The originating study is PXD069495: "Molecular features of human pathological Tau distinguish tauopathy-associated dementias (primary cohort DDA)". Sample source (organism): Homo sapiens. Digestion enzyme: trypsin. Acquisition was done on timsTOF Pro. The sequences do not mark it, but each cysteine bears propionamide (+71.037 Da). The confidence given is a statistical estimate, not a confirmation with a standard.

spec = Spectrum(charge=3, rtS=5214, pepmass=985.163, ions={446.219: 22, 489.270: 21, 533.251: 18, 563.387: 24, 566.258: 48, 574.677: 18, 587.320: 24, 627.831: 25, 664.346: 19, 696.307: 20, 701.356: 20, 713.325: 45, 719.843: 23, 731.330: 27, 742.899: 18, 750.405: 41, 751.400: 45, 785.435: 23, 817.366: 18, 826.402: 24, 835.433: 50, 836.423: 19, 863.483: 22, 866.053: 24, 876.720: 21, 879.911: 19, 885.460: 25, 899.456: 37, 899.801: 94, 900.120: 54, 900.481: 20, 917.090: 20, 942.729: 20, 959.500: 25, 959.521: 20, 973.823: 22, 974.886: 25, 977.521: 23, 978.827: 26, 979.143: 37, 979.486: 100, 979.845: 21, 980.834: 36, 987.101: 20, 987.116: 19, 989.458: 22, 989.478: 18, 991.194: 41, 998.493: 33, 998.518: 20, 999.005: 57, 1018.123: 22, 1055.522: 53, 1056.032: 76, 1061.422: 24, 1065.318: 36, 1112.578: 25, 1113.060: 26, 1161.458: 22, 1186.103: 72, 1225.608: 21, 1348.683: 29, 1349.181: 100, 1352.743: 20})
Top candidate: QQPTQFINPETPGYVGFAN[Deamidated]LPNQVHR, 20%; alternatively QQPTQFIN[Deamidated]PETPGYVGFANLPNQVHR, 15%
The doubt is over which residue is modified.
Measured neutral mass: 2952.467 Da
Annotated peaks, taking the likeliest candidate: 750.405 y6, 863.483 y7, 835.433 y15²⁺, 999.005 y18²⁺, 1056.032 y19²⁺, 1112.578 y20²⁺, 1186.103 y21²⁺, 1349.181 y24²⁺, 566.258 b5-NH3, 713.325 b6-NH3, 979.486 precursor-NH3³⁺, 587.320 internal PTQFI